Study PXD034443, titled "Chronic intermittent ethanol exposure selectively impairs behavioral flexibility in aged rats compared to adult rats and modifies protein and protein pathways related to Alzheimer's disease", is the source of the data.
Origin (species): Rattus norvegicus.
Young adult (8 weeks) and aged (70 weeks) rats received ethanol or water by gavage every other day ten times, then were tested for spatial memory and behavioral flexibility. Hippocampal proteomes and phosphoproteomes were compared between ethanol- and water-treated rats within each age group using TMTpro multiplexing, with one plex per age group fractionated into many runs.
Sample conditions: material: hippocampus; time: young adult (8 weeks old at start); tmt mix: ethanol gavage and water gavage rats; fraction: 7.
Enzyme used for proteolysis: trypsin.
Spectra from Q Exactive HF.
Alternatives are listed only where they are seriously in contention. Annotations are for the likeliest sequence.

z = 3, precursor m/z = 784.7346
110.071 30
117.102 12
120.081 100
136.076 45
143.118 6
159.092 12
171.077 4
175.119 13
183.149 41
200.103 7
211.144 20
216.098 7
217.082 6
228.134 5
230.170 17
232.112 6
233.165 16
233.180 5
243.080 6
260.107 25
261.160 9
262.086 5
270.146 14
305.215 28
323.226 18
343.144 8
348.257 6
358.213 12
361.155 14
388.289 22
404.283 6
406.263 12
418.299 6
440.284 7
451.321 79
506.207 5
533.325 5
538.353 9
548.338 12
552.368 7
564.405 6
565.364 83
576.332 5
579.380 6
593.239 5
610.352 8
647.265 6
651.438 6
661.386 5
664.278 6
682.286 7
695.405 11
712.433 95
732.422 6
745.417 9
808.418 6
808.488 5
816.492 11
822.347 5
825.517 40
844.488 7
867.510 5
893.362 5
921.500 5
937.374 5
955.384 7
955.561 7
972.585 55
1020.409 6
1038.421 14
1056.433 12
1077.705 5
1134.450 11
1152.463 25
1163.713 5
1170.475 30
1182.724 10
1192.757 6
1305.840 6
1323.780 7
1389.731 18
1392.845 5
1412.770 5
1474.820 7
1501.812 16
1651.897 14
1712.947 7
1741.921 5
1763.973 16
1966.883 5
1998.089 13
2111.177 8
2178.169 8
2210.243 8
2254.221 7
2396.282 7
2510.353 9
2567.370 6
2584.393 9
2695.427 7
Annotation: 120.081 imm(F); 136.076 imm(Y); 183.149 internal PI-CO; 211.144 internal PI; 216.098 internal TN; 217.082 internal TD; 232.112 a2; 233.165 internal IF-CO; 260.107 b2; 261.160 internal IF; 262.086 internal C[+57.0215]T; 305.215 tag ion; 343.144 b3-H2O; 358.213 internal PIF; 361.155 b3; 451.321 y1; 506.207 b4-H2O; 548.338 y2-NH3; 565.364 y2; 593.239 b5-H2O; 664.278 b6-H2O; 682.286 b6; 695.405 y3-NH3; 712.433 y3; 808.488 y4-NH3; 822.347 b8-H2O; 825.517 y4; 937.374 b9-H2O; 955.384 b9; 955.561 y5-NH3; 972.585 y5; 1038.421 b10-H2O; 1056.433 b10; 1152.463 b11-H2O; 1170.475 b11; 1182.724 y7
Proposed peptide: VC[+57.0215]TYSAGTDTNPIFLFNK[+304.2071]
ID confidence: very high, 99%
Modifications: carbamidomethylation on C2 and a TMTpro tag on K18
Chemical formula: C100[13C]7H163N23[15N]2O32S
Share of listed intensity explained: 61%
Cleavages seen: 11 of 17
Residues the ladder does not order: V1-C2, Y4-A6, G7-D9, P12-I13